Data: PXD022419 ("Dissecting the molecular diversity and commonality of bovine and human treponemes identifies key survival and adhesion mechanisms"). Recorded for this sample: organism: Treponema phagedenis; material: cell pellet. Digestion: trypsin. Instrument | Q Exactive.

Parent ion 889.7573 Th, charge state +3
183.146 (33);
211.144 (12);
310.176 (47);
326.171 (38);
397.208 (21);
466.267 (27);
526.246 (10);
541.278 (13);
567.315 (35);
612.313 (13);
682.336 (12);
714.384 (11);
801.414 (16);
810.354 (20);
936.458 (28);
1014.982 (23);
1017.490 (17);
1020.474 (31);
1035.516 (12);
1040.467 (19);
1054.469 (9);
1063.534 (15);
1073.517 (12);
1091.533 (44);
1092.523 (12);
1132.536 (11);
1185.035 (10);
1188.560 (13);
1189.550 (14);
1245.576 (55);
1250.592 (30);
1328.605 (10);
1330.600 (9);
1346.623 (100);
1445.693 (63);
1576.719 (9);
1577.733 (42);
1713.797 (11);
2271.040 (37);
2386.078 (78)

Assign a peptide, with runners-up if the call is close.
APIDGWGVGTHMVTGGNESSFTGVYK [0.99]

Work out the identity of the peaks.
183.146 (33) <none>;
211.144 (12) <internal PI>;
310.176 (47) <y2>;
326.171 (38) <internal PID>;
397.208 (21) <b4>;
466.267 (27) <y4>;
526.246 (10) <none>;
541.278 (13) <none>;
567.315 (35) <y5>;
612.313 (13) <none>;
682.336 (12) <none>;
714.384 (11) <y6>;
801.414 (16) <y7>;
810.354 (20) <none>;
936.458 (28) <b10-H2O>;
1014.982 (23) <none>;
1017.490 (17) <y9>;
1020.474 (31) <none>;
1035.516 (12) <none>;
1040.467 (19) <none>;
1054.469 (9) <none>;
1063.534 (15) <a11>;
1073.517 (12) <b11-H2O>;
1091.533 (44) <b11>;
1092.523 (12) <none>;
1132.536 (11) <none>;
1185.035 (10) <y23-NH3++>;
1188.560 (13) <y11>;
1189.550 (14) <none>;
1245.576 (55) <y12>;
1250.592 (30) <none>;
1328.605 (10) <y13-H2O>;
1330.600 (9) <none>;
1346.623 (100) <y13>;
1445.693 (63) <y14>;
1576.719 (9) <y15>;
1577.733 (42) <none>;
1713.797 (11) <y16>;
2271.040 (37) <y22>;
2386.078 (78) <y23>

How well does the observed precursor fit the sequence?
Using the theoretical m/z of 889.7551, one obtains an error of +2.5 ppm.

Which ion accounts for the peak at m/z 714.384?
m/z 714.384 represents y6, namely the last 6 residues (FTGVYK), charge 1+.

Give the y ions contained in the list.
y2, y4, y5, y6, y7, y9, y11, y12, y13, y14, y15, y16, y22 and y23.

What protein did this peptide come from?
Nicotinate phosphoribosyltransferase (pncB, A0A0B7H075, Treponema phagedenis), residues 302 to 327.